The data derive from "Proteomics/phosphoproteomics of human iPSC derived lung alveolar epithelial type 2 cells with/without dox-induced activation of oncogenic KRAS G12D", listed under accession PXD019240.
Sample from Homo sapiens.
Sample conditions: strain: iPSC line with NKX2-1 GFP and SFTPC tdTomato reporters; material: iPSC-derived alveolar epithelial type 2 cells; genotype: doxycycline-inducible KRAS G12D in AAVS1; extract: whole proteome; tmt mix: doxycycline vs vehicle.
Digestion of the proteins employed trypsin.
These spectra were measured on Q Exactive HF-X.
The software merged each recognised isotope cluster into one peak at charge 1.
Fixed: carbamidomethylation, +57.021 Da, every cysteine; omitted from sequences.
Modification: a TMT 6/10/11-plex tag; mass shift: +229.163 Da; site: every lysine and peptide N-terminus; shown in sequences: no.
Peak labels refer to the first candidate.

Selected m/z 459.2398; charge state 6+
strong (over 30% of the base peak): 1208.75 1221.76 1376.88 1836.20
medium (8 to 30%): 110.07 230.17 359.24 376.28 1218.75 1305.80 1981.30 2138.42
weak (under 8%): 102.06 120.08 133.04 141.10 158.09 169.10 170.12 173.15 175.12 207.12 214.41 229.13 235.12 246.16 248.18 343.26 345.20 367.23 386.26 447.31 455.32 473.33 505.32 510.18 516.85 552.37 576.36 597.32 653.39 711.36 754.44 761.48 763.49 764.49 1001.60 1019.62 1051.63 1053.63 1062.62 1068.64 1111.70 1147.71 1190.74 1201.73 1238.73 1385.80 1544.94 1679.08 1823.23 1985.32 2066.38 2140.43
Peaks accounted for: imm E 102.06, imm H 110.07, imm F 120.08, imm C(cam) 133.04, y1-NH3 158.09, y1 175.12, y2-NH3 229.13, tag ion 230.17, y2 246.16, y3 359.24, b1 367.23, b3 597.32, b4 711.36, b7 1238.73, b8 1385.80
Match: HTENVAKFHCPHCDTVIAR
Chance of being right: 90%
Modifications: only the fixed ones
Elemental formula: C113[13C]8H190N34[15N]2O33S2
Calculated mass: 2749.3947 Da
Mass error: +0.2 ppm
Share of listed intensity explained: 18%
Protein match: Transcriptional repressor CTCF (CTCF, P49711)
Location: 430-448
Organism: Homo sapiens